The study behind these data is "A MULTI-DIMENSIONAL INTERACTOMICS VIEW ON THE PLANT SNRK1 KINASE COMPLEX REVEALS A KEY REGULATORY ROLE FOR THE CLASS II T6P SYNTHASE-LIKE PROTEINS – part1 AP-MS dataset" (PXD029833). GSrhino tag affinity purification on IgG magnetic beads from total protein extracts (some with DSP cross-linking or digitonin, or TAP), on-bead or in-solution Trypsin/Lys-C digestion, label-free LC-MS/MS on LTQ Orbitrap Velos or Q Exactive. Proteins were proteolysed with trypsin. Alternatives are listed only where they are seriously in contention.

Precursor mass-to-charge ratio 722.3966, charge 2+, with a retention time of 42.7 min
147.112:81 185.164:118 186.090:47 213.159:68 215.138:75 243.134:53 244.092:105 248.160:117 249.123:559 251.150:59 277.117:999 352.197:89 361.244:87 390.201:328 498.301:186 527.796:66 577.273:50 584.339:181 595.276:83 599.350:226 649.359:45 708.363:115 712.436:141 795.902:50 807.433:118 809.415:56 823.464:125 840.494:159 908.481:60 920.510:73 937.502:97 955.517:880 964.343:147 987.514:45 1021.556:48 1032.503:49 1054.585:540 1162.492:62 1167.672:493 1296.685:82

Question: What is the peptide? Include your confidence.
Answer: FELVDQLTHLTK (confidence 0.99)

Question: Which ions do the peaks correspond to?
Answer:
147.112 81 y1+
185.164 118 internal LV-CO
186.090 47 unknown
213.159 68 internal LV
215.138 75 internal LT
243.134 53 internal EL
244.092 105 internal DQ
248.160 117 y2+
249.123 559 a2+
251.150 59 internal HL
277.117 999 b2+
352.197 89 internal LTH
361.244 87 y3+
390.201 328 b3+
498.301 186 y4+
527.796 66 y9++
577.273 50 unknown
584.339 181 y10++
595.276 83 unknown
599.350 226 y5+
649.359 45 unknown
708.363 115 unknown
712.436 141 y6+
795.902 50 unknown
807.433 118 unknown
809.415 56 unknown
823.464 125 y7-NH3+
840.494 159 y7+
908.481 60 unknown
920.510 73 unknown
937.502 97 y8-H2O+
955.517 880 y8+
964.343 147 unknown
987.514 45 unknown
1021.556 48 unknown
1032.503 49 unknown
1054.585 540 y9+
1162.492 62 unknown
1167.672 493 y10+
1296.685 82 unknown

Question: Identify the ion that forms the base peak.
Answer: Peak at m/z 277.117, assigned b2+: the first 2 residues (FE), charge 1+.